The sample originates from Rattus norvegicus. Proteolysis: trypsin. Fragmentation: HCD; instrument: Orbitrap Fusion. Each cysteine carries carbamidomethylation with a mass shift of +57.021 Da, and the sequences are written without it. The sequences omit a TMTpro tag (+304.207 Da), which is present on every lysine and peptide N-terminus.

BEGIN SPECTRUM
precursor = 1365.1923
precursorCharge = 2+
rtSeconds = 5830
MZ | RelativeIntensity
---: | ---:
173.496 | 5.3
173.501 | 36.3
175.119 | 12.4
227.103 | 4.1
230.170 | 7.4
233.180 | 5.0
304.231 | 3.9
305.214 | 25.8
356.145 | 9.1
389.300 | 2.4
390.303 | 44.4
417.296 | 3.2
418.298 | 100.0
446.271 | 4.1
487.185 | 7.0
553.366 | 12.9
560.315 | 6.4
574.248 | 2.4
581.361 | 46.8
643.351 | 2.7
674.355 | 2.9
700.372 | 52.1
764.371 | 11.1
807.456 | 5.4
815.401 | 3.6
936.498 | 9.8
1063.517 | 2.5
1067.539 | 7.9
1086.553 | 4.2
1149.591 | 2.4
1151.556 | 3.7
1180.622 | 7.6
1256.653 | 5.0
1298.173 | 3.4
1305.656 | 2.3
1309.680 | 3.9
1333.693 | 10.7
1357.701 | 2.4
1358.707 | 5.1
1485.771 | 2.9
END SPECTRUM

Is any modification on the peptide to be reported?
Yes, oxidation on M17.

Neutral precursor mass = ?
In daltons, 2728.370, from (m/z − 1.00728) × 2.

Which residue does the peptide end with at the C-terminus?
R = arginine.

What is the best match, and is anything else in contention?
IYPEEMIQTGISAIDGM[+15.9949]NSIAR [0.99]

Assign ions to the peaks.
418.298 [b1], 700.372 [y7-CH4SO], 581.361 [b2], 390.303 [a1], 305.214 [tag ion], 553.366 [a2], 175.119 [y1], 764.371 [y7], 936.498 [b5], 356.145 [internal-PEE], 1067.539 [b6], 1180.622 [b7], 487.185 [internal-PEEM], 560.315 [y5], 807.456 [b4], 1256.653 [y13-CH4SO], 1086.553 [y11-CH4SO], 227.103 [internal-PE], 446.271 [y4], 815.401 [y8-CH4SO], 1485.771 [y15-CH4SO], 643.351 [y6-CH4SO], 1063.517 [y10], 1357.701 [y14-CH4SO]

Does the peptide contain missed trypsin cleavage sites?
There are none.